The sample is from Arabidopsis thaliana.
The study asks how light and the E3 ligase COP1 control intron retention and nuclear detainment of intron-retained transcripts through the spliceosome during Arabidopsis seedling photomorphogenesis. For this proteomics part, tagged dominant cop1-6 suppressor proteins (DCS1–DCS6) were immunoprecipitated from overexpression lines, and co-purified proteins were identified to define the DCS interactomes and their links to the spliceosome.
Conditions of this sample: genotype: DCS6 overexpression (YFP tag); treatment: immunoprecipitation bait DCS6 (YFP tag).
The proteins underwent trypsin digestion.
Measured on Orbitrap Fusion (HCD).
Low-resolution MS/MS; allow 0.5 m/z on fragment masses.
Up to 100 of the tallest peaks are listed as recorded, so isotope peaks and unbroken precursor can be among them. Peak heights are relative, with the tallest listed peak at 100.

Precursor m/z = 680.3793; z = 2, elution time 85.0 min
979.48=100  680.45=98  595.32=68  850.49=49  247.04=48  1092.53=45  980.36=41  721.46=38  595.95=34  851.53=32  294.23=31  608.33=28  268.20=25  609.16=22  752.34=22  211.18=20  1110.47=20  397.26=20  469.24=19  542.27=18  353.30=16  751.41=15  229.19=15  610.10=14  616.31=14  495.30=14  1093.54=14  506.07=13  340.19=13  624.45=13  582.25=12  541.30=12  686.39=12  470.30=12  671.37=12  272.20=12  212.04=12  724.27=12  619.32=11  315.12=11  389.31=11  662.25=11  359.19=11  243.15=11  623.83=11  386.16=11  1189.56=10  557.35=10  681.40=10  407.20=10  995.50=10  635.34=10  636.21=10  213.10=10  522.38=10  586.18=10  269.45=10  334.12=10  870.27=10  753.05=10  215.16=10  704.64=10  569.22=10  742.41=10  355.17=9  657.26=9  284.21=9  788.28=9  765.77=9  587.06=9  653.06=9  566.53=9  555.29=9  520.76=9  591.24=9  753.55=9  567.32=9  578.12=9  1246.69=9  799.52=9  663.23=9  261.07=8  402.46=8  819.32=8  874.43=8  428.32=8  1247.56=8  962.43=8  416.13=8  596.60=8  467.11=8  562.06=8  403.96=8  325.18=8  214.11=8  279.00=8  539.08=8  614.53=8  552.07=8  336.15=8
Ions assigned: 294.23 (y2) | 407.20 (y3) | 608.33 (y5) | 721.46 (y6) | 850.49 (y7) | 979.48 (y8) | 1092.53 (y9) | 1189.56 (y10) | 595.32 (y10(2+)) | 1246.69 (y11) | 623.83 (y11(2+)) | 268.20 (b3) | 752.34 (b7) | 389.31 (y3-H2O) | 353.30 (a4) | 671.37 (precursor-H2O(2+)) | 851.53 (y7 isotope) | 980.36 (y8 isotope) | 1093.54 (y9 isotope) | 1247.56 (y11 isotope)
ID: LGPLEELSNLFK [confident, 99%]
Elemental formula: C63H102N14O19
Cleavages seen: 9 of 11
Peptide ends: one end was not made by the enzyme
Order taken from the database: S8-N9, F11-K12